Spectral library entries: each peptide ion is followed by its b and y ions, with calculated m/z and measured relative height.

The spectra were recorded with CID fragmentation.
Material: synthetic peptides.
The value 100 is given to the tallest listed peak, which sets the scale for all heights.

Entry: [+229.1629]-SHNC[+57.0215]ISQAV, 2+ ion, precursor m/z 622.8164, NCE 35
317.202=1 "b1"
364.671=4 "b4++"
404.214=2 "y4"
421.213=9 "b5++"
454.261=2 "b2"
464.729=4 "b6++"
528.758=37 "b7++"
564.277=100 "b8++"
568.304=2 "b3"
728.335=2 "b4"
841.419=14 "b5"
928.431=5 "y8"

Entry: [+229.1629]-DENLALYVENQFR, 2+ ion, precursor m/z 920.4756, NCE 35
322.187=13 "y2"
345.197=27 "b1"
396.704=1 "y6++"
474.240=19 "b2"
534.777=4 "y8++"
564.289=54 "y4"
588.283=40 "b3"
693.331=26 "y5"
701.367=44 "b4"
748.381=18 "y12++"
772.404=82 "b5"
792.400=37 "y6"
885.488=86 "b6"
955.463=77 "y7"
1048.551=56 "b7"
1068.547=42 "y8"
1139.584=100 "y9"
1147.620=51 "b8"
1252.668=18 "y10"
1276.662=50 "b9"
1366.711=47 "y11"
1390.705=10 "b10"
1495.754=54 "y12"
1518.764=12 "b11"
1665.832=13 "b12"

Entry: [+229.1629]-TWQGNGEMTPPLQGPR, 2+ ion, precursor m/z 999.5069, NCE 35
329.193=4 "y3"
331.218=4 "b1"
457.252=3 "y4"
517.297=12 "b2"
570.336=2 "y5"
645.356=18 "b3"
667.389=7 "y6"
702.377=7 "b4"
741.362=3 "y14++"
764.441=100 "y7"
816.420=20 "b5"
834.402=3 "y15++"
865.489=20 "y8"
873.442=11 "b6"
1002.484=9 "b7"
1125.572=6 "y10"
1133.525=22 "b8"
1182.594=14 "y11"
1234.572=53 "b9"
1296.636=10 "y12"
1353.658=31 "y13"
1481.717=8 "y14"
1541.762=3 "b12"
1667.796=13 "y15"
1669.821=6 "b13"
1726.842=2 "b14"
1823.895=5 "b15"

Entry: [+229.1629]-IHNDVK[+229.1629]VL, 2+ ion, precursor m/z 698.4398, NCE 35
231.170=3 "y2"
343.254=41 "b1"
344.252=5 "y4++"
458.787=3 "y6++"
480.313=20 "b2"
527.316=30 "y7++"
583.358=84 "b6++"
588.428=24 "y3"
594.356=12 "b3"
632.893=100 "b7++"
687.497=86 "y4"
709.383=83 "b4"
802.524=19 "y5"
808.451=13 "b5"
916.567=40 "y6"
1053.625=83 "y7"
1165.709=3 "b6"

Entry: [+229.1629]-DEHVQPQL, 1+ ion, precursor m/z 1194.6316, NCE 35
345.197=2 "b1"
474.240=6 "b2"
611.299=21 "b3"
710.367=35 "b4"
721.399=4 "y6"
838.426=100 "b5"
850.442=6 "y7"
935.478=2 "b6"
1063.537=12 "b7"

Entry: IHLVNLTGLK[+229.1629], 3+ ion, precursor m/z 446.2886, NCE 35
245.184=8 "y2++"
251.150=5 "b2"
273.694=15 "y3++"
324.218=15 "y4++"
345.719=6 "b6++"
364.234=1 "b3"
376.276=100 "y1"
380.760=2 "y5++"
396.242=72 "b7++"
424.753=16 "b8++"
437.782=5 "y6++"
481.295=49 "b9++"
489.360=20 "y2"
543.858=2 "y8++"
546.381=62 "y3"
577.346=4 "b5"
647.429=3 "y4"
690.430=14 "b6"
791.477=10 "b7"
848.499=19 "b8"

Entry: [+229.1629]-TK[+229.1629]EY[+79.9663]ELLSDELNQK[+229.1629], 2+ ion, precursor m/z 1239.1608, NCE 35
376.276=12 "y1"
504.334=9 "y2"
618.377=13 "y3"
688.476=12 "b2"
708.383=2 "b7++"
731.461=18 "y4"
751.899=1 "b8++"
809.412=2 "b9++"
817.518=16 "b3"
830.905=4 "y11++"
860.504=82 "y5"
873.934=2 "b10++"
930.476=4 "b11++"
975.531=18 "y6"
987.497=4 "b12++"
1051.527=5 "b13++"
1060.548=6 "b4"
1062.563=35 "y7"
1074.056=12 "y13++"
1175.647=100 "y8"
1288.731=18 "y9"
1302.675=15 "b6"
1415.759=27 "b7"
1417.774=7 "y10"
1502.791=3 "b8"
1617.818=56 "b9"
1660.803=7 "y11"
1746.860=9 "b10"
1789.846=3 "y12"
1859.944=8 "b11"
1973.987=7 "b12"

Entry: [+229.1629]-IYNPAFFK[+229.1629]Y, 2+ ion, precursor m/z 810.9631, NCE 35
343.254=32 "b1"
501.287=1 "y6++"
506.318=31 "b2"
539.339=18 "y2"
620.361=68 "b3"
686.407=24 "y3"
717.413=5 "b4"
720.426=63 "b8++"
788.450=24 "b5"
833.476=22 "y4"
904.513=9 "y5"
935.519=21 "b6"
1001.566=100 "y6"
1082.587=12 "b7"
1115.609=36 "y7"
1278.672=54 "y8"

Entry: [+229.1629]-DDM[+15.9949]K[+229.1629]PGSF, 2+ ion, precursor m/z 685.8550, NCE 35
253.118=1 "y2"
345.197=98 "b1"
407.193=9 "y4"
460.224=100 "b2"
482.762=36 "b4++"
513.760=2 "y7++"
531.289=5 "b5++"
559.799=10 "b6++"
603.315=20 "b7++"
607.260=13 "b3"
764.450=11 "y5"
911.486=51 "y6"
964.517=10 "b4"
1026.513=62 "y7"
1061.570=1 "b5"

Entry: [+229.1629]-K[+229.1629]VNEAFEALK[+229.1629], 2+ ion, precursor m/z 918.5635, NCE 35
376.276=54 "y1"
418.758=1 "y5++"
489.360=43 "y2"
500.813=12 "b5++"
560.397=90 "y3"
574.347=4 "b6++"
587.428=83 "b1"
625.353=3 "y9++"
638.869=36 "b7++"
674.387=93 "b8++"
686.497=27 "b2"
689.440=27 "y4"
730.929=21 "b9++"
800.539=19 "b3"
836.508=39 "y5"
907.545=33 "y6"
929.582=50 "b4"
1000.619=38 "b5"
1036.588=17 "y7"
1147.688=30 "b6"
1150.631=51 "y8"
1249.699=84 "y9"
1276.730=96 "b7"
1347.767=64 "b8"
1460.851=100 "b9"